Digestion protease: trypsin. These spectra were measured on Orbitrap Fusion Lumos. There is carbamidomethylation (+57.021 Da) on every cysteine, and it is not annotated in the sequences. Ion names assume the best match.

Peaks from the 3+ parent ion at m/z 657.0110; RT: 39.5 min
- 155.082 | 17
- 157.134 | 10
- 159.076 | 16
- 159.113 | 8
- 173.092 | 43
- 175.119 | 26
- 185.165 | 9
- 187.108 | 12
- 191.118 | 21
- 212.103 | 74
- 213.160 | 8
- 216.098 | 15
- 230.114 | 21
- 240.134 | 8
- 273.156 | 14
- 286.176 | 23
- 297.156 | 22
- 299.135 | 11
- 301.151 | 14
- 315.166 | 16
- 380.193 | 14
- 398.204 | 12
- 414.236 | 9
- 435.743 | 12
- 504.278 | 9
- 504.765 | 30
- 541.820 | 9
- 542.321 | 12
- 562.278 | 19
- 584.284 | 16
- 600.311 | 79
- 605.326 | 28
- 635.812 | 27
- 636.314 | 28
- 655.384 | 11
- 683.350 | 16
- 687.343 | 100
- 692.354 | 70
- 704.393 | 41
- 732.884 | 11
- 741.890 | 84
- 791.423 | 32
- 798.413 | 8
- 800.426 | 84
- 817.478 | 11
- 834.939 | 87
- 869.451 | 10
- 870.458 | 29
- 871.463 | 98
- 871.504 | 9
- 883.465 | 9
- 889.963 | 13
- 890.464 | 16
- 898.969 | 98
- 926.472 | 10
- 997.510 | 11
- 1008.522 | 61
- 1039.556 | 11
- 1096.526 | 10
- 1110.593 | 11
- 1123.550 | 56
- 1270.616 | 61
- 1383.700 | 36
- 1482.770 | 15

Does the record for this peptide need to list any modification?
Nope.

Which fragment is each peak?
155.082 b(2)-H2O | 159.076 internal-TG | 159.113 internal-SV-CO | 173.092 b(2) | 175.119 y(1) | 185.165 internal-VL-CO | 187.108 internal-SV | 212.103 b(3)-H2O | 213.160 internal-VL | 216.098 internal-GAS | 230.114 b(3) | 273.156 a(4) | 286.176 internal-SVV | 297.156 internal-PAQ | 301.151 b(4) | 315.166 internal-GASV | 504.765 y(9) 2+ | 562.278 y(10) 2+ | 600.311 y(5) | 635.812 y(11) 2+ | 636.314 y(11) 2+ 13C | 683.350 y(12)-H2O 2+ | 687.343 y(6) | 692.354 y(12) 2+ | 732.884 y(13)-H2O 2+ | 741.890 y(13) 2+ | 791.423 y(14) 2+ | 800.426 y(7) | 834.939 y(15) 2+ | 870.458 y(16) 2+ | 871.463 y(8) | 889.963 y(17)-H2O 2+ | 890.464 y(17)-H2O 2+ 13C | 898.969 y(17) 2+ | 1008.522 y(9) | 1123.550 y(10) | 1270.616 y(11) | 1383.700 y(12) | 1482.770 y(13)

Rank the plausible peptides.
{"ATGASVVLFDHALSPAQER": "99%"}

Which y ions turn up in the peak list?
y1, y5, y6, y7, y8, y9, y10, y11, y12, y13, y14, y15, y16 and y17.

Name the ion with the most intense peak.
m/z 687.343 corresponds to y(6), i.e. the last 6 residues (SPAQER), charge 1+.

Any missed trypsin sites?
No, none.

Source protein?
GTPase HflX (hflX, P25519), residues 72 to 90.